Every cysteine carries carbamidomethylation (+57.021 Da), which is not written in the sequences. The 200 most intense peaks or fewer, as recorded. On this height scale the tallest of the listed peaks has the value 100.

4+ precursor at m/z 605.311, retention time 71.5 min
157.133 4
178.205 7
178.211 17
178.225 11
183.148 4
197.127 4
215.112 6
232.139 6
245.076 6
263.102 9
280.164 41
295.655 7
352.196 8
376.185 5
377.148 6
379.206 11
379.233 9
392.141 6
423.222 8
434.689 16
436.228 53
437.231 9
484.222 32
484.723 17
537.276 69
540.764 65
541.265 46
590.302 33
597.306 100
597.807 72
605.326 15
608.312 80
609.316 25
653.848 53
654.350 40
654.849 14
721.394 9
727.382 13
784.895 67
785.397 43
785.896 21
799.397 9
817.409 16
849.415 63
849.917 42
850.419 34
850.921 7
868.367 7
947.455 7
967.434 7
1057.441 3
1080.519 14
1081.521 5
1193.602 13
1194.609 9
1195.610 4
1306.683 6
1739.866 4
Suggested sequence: AICDRHDVLLIFDEIATGFGR
Match confidence: 99%
Calculated mass: 2417.2162 Da | Matched intensity: 88% | Source protein: Adenosylmethionine-8-amino-7-oxononanoate aminotransferase (bioA, I7FDI4) | Location: 240-260 | Taxon: Mycolicibacterium smegmatis | Residues whose order the peaks leave open: A1-D7, G20-R21
Fragment ions:
232.139 y2
379.206 y3
436.228 y4
537.276 y5
608.312 y6
721.394 y7
868.367 b7
434.689 b7++
967.434 b8
484.222 b8++
1080.519 b9
540.764 b9++
1193.602 b10
597.306 b10++
1306.683 b11
653.848 b11++
727.382 b12++
784.895 b13++
849.415 b14++
215.112 y2-NH3
590.302 y6-H2O
295.655 y6-H2O++
352.196 y7-H2O++
947.455 y9-H2O
157.133 a2
245.076 int. DE
263.102 int. FD
376.185 int. IFD
392.141 int. FDE
437.231 y4 M+1
484.723 b8++ M+1
541.265 b9++ M+1
597.807 b10++ M+1
609.316 y6 M+1
654.350 b11++ M+1
654.849 b11++ M+2
785.397 b13++ M+1
785.896 b13++ M+2
849.917 b14++ M+1
850.419 b14++ M+2
850.921 b14++ M+3
1081.521 b9 M+1
1194.609 b10 M+1
1195.610 b10 M+2

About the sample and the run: The material is from Mycolicibacterium smegmatis. Conditions of this sample: material: cells; genotype: ApeB-FLAG; treatment: anhydrotetracycline induction; dose: 10 ng/mL anhydrotetracycline; time: stationary phase (24 h); medium: Middlebrook 7H9 with 0.2% glycerol and 0.05% Tween 80; extract: anti-FLAG immunoprecipitation eluate. The peptides come from proteins digested with trypsin. For these measurements the instrument was Orbitrap Fusion Lumos and fragmentation was done by HCD.